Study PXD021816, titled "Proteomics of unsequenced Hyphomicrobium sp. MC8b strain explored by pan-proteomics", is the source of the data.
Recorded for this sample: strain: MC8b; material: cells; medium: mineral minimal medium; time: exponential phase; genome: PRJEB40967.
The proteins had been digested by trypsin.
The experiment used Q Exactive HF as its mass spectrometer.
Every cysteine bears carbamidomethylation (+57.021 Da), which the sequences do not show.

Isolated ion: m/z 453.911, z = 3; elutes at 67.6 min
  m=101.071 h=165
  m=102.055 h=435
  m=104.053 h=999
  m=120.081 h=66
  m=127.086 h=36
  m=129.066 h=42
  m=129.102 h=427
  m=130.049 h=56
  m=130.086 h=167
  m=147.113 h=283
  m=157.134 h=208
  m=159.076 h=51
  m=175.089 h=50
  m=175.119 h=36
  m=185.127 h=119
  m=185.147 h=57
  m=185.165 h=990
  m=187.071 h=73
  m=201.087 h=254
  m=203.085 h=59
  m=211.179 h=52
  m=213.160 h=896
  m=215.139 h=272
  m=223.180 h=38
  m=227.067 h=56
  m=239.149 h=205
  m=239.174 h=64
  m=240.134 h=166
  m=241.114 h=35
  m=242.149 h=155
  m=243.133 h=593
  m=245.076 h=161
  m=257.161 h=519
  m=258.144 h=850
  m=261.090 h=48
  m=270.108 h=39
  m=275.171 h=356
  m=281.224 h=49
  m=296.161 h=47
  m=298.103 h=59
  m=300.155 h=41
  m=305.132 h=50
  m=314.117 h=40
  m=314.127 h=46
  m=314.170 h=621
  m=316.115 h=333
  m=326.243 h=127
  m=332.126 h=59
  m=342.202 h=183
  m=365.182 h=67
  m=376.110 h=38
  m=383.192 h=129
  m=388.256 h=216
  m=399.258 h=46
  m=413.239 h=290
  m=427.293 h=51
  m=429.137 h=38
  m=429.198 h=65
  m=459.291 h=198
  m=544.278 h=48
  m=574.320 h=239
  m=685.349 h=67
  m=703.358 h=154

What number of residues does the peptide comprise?
It contains 12 residues.

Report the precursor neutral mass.
Applying (m/z − 1.00728) × 3 yields 1358.711 Da.

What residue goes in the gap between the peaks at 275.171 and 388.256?
Measured gap 113.085 versus residue mass 113.084: a match to leucine or isoleucine (L/I).

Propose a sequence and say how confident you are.
IVIEAMEDAIQK
ID confidence: 0.99

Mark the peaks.
m/z 104.053: imm(M)
m/z 185.165: a2+
m/z 213.160: b2+
m/z 258.144: y2-NH3+
m/z 314.170: int IEA
m/z 243.133: int IE
m/z 257.161: y2-H2O+
m/z 102.055: imm(E)
m/z 129.102: y1-H2O+
m/z 275.171: y2+
m/z 316.115: int EDA
m/z 413.239: int VIEA
m/z 147.113: y1+
m/z 215.139: int IE-CO
m/z 201.087: int EA
m/z 574.320: y5+
m/z 388.256: y3+
m/z 157.134: int AI-CO
m/z 459.291: y4+
m/z 342.202: int VIE
m/z 130.086: y1-NH3+
m/z 101.071: imm(Q)
m/z 245.076: int ED
m/z 242.149: int IQ
m/z 703.358: y6+
m/z 383.192: y10+++
m/z 326.243: b3+
m/z 185.127: int AI
m/z 187.071: int DA
m/z 685.349: y6-H2O+
m/z 429.198: int EDAI
m/z 332.126: int EAM
m/z 203.085: int AM
m/z 298.103: int EDA-H2O
m/z 227.067: int ED-H2O
m/z 159.076: int DA-CO
m/z 175.089: int AM-CO
m/z 261.090: int ME
m/z 296.161: int IEA-H2O
m/z 300.155: int DAI
m/z 314.117: int EAM-H2O